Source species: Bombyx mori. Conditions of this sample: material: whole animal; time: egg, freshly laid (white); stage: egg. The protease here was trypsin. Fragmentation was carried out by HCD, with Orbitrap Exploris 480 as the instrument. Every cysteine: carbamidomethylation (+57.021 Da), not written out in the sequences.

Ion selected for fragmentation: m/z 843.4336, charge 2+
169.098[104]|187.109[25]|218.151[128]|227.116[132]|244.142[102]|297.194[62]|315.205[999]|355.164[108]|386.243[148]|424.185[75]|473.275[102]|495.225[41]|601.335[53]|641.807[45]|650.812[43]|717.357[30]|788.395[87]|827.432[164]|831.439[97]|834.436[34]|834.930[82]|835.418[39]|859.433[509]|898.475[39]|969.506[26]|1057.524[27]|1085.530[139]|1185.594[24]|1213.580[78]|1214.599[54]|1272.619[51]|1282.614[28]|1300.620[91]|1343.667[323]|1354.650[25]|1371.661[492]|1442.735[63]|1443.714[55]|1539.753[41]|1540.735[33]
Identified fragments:
y2 +AK 218.15
y3 +P 315.21
y4 +A 386.24
y5 +S 473.28
y6 +Q 601.34
y8 +PE 827.43
y9 +A 898.48
y10 +A 969.51
y15 1442.74
b2 +SR 244.14
b7 717.36
b8 +A 788.40
b9 +A 859.43
b11 +PE 1085.53
b12 +Q 1213.58
b13 +S 1300.62
b13²⁺ 650.81
b14 +A 1371.66
b16 +PA 1539.75
y3-H2O 297.19
b2-NH3 227.12
b13-H2O 1282.61
b13-H2O²⁺ 641.81
a9 831.44
a12 1185.59
a13 1272.62
a14 1343.67
int. AP 169.10
int. PEQ 355.16
Matches:
- SRPSTSTAAPEQSAPAK 0.99
PTMs: none
Calculated monoisotopic mass: 1684.8380 Da
Error: +8.7 ppm
Backbone bonds with an ion: 10 of 16
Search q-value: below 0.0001
Precursor neutral mass: 1684.853 Da